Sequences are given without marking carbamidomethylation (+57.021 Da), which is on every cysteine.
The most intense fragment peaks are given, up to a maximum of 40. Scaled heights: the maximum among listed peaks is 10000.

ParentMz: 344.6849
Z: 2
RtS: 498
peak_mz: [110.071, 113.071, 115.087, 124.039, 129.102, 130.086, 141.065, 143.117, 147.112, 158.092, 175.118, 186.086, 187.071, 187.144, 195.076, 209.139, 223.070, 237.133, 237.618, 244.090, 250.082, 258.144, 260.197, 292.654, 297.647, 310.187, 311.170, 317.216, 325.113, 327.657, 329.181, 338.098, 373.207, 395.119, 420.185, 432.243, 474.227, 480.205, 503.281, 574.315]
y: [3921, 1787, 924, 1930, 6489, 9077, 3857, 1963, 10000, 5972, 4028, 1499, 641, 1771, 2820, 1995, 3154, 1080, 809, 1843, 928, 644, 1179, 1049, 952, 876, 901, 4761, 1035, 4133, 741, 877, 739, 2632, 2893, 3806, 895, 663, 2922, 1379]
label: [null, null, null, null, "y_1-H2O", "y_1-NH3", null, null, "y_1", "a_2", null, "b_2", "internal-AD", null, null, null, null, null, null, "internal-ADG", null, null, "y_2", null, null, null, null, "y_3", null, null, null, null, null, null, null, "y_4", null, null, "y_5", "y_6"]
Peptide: NAADGLK (99%)
Mods: none
Theoretical neutral mass: 687.3552 Da
Precursor error: +0.1 ppm
Matched intensity: 50%
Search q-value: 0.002
Source protein: Small ribosomal subunit protein eS1 (RPS1, A0AAV5QIK4)
Location: 56-62
Observed mass: 687.355 Da

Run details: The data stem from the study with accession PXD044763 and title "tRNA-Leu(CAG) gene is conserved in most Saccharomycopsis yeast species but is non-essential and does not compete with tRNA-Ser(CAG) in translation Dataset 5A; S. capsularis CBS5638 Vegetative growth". Sample source (organism): Saccharomycopsis capsularis. Sample conditions: strain: CBS5638; material: cells; time: 3 days (vegetative growth); medium: YPD agar. Peptides were generated by digestion with trypsin. Spectra were recorded on Q Exactive using HCD fragmentation.